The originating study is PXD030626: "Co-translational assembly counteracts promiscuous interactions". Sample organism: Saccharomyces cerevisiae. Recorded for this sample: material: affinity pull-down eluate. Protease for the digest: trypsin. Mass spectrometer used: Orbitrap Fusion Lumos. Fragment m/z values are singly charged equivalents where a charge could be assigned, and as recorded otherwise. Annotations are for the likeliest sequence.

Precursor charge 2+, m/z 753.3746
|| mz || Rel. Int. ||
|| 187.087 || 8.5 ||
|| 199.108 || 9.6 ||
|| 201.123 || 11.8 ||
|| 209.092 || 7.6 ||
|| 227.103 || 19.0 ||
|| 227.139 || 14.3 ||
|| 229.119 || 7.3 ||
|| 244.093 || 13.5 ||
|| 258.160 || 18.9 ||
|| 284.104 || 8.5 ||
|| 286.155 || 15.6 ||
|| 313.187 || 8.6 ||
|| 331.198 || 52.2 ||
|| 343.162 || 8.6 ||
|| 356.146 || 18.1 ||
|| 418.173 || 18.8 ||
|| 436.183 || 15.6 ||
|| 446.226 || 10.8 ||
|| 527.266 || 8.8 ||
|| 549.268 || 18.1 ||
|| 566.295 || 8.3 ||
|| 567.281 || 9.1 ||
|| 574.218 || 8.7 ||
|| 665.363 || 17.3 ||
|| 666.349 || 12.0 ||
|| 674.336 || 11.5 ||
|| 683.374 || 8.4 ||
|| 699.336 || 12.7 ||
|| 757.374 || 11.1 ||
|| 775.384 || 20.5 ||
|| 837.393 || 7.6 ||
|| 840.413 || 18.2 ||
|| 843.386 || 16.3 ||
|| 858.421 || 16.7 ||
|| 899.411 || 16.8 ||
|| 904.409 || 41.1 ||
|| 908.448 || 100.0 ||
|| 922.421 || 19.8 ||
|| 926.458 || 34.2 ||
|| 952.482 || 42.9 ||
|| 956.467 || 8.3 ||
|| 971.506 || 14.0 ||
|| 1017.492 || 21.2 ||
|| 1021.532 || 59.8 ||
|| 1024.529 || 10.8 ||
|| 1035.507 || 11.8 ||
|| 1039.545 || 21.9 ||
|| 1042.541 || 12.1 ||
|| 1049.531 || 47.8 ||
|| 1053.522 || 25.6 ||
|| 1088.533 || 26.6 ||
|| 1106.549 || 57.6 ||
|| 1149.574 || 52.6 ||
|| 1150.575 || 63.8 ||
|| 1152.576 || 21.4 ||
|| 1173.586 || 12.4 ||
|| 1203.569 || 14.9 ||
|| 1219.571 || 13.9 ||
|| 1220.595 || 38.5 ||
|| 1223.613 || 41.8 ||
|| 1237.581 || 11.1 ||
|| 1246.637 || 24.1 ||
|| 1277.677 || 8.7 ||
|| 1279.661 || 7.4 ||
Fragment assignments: y5 699.336, y8 952.482, y9 1049.531, y10 1106.549, y11 1220.595, b2 286.155, y10-H2O 1088.533, y11-NH3 1203.569, a2 258.160
Candidate sequences: {"VWNGPPGVFEFEK": "high, 90%"}
PTMs: none; Chemical formula: C73H100N16O19; Calculated monoisotopic mass: 1504.7351 Da; Mass error: -0.3 ppm; Explained intensity: 20%; Backbone bonds with an ion: 5 of 12; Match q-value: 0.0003; Protein: Phosphoglycerate kinase (PGK1, P00560); Position in protein: 333-345; Observed mass: 1504.735 Da; Specificity: one end was not made by the enzyme; Residues the ladder does not order: V1-W2, P6-V8, F9-K13